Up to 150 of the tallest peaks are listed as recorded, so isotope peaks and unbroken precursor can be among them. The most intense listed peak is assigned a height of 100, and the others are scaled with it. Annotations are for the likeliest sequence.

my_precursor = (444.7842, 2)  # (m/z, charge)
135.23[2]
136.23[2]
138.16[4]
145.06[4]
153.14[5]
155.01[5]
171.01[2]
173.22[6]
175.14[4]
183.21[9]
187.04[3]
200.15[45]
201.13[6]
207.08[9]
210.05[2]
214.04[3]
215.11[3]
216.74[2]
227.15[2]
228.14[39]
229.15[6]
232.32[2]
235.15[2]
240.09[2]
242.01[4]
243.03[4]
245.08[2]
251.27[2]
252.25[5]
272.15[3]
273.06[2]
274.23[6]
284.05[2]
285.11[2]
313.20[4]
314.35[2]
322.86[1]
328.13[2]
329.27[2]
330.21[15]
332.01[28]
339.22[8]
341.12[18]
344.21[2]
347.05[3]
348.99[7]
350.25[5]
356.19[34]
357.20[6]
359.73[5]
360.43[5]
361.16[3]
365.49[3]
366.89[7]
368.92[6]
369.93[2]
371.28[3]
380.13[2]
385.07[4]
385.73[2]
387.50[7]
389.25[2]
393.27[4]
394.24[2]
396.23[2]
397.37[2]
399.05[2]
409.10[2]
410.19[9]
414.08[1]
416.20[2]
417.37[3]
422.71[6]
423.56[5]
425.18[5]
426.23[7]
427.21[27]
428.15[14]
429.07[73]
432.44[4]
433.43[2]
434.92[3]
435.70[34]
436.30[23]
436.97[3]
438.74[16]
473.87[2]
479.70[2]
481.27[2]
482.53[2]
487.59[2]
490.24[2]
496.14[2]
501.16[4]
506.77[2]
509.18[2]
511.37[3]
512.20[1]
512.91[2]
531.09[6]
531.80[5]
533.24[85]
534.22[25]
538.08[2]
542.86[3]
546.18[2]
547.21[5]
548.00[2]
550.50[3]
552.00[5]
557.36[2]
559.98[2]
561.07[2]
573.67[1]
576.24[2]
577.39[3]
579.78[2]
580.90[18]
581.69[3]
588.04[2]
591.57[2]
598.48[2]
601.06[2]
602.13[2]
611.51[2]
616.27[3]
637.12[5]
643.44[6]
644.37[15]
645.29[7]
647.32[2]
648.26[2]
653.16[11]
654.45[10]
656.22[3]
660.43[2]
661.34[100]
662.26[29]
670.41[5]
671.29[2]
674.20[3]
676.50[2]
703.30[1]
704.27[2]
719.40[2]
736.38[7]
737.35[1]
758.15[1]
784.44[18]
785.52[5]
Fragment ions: 153.14 -> y1 +K[+6.0201]; 252.25 -> y2 +V; 436.30 -> y4 +AI; 533.24 -> y5 +P; 661.34 -> y6 +Q; 228.14 -> b2 +NL; 356.19 -> b3 +Q; 736.38 -> b7; 644.37 -> y6-NH3; 339.22 -> b3-NH3; 200.15 -> a2; 435.70 -> p-H2O++; 357.20 -> b3 13C; 534.22 -> y5 13C; 645.29 -> y6-NH3 13C; 662.26 -> y6 13C; 737.35 -> b7 13C
ID: NLQPAIVK[+6.0201]
ID confidence: firm
Explained intensity: 43%
Bonds covered: 5 of 7
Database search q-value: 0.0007

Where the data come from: The sample was sourced from Mus musculus. The sample: treatment: pulsed SILAC heavy lysine diet. For digestion, trypsin was used. Peptide fragmentation: CID. Expect fragment mass errors of up to 0.5 m/z.